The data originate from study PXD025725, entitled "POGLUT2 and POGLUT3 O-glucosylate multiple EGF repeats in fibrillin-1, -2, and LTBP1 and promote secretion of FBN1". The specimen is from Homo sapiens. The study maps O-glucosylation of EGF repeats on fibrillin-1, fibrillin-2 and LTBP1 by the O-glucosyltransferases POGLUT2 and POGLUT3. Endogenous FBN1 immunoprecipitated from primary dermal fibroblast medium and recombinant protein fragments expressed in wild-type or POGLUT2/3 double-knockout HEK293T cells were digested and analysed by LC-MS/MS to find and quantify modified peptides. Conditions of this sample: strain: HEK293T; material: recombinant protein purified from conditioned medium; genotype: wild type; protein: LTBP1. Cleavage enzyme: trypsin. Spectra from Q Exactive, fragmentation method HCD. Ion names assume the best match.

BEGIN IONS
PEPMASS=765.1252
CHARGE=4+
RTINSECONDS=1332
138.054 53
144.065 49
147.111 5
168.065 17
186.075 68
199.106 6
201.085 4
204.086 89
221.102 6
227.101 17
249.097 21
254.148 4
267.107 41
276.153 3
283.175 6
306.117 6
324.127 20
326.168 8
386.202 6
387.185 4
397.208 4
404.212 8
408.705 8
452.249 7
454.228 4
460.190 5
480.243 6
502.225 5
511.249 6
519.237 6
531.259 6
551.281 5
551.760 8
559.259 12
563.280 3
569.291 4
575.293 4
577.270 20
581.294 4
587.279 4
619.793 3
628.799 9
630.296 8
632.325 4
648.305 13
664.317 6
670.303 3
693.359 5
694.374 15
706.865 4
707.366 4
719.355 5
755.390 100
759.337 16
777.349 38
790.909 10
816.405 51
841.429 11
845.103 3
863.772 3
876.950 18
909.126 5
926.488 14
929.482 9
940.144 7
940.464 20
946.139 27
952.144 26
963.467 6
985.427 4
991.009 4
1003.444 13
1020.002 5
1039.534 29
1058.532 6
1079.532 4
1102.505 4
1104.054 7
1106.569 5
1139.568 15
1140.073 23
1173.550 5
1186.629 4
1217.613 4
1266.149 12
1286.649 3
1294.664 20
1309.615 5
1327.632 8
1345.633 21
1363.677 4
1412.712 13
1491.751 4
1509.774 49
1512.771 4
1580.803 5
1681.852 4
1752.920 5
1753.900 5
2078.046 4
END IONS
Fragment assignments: HexNAc fragment at 138.054; HexNAc fragment at 144.065; y1 at 147.111; HexNAc-2H2O at 168.065; HexNAc-H2O at 186.075; EP-CO internal at 199.106; AE internal at 201.085; HexNAc at 204.086; EP internal at 227.101; b2-H2O at 249.097; PGV internal at 254.148; b2 at 267.107; y2 at 276.153; b3-H2O at 306.117; b3 at 324.127; PEV internal at 326.168; y3-H2O at 386.202; y3-NH3 at 387.185; VAEP internal at 397.208; y3 at 404.212; y7++ at 408.705; PPEK internal at 452.249; PGVAE internal at 454.228; b5-H2O at 460.190; b10++ at 502.225; y4 at 519.237; PGVAEP internal at 551.281; b11++ at 551.760; b6-H2O at 559.259; PEVATA internal at 569.291; b6 at 577.270; PPEKE internal at 581.294; b12++ at 587.279; b13-H2O++ at 628.799; b7-H2O at 630.296; y5 at 632.325; b7 at 648.305; b14-H2O++ at 664.317; PSLDQE internal at 670.303; y19+++ at 693.359; PPEKEI internal at 694.374; y12++ at 706.865; y12++ 13C at 707.366; y6 at 719.355; y13++ at 755.390; b8-H2O at 759.337; b8 at 777.349; y14++ at 790.909; y7 at 816.405; y15++ at 841.429; y16++ at 876.950; y26+++ at 909.126; y17++ at 926.488; y8 at 929.482; Y0+++ at 952.144; b19++ at 963.467; b10-H2O at 985.427; y18++ at 991.009; b10 at 1003.444; b20++ at 1020.002; y19++ at 1039.534; y9 at 1058.532; b11 at 1102.505; y20++ at 1104.054; y21++ at 1139.568; y21++ 13C at 1140.073; b12 at 1173.550; y10 at 1186.629; y23++ at 1217.613; y24++ at 1266.149; y25++ at 1294.664; b14-H2O at 1327.632; b14 at 1345.633; y12 at 1412.712; y13-H2O at 1491.751; y13 at 1509.774; y14 at 1580.803; y15 at 1681.852; y16 at 1752.920; y19 at 2078.046
Proposed peptide: EHGPGVAEPEVATAPPEKEIPSLDQEK with O-linked sugar of composition HexNAc1 (+203.079 Da) (unlocalised) - 90%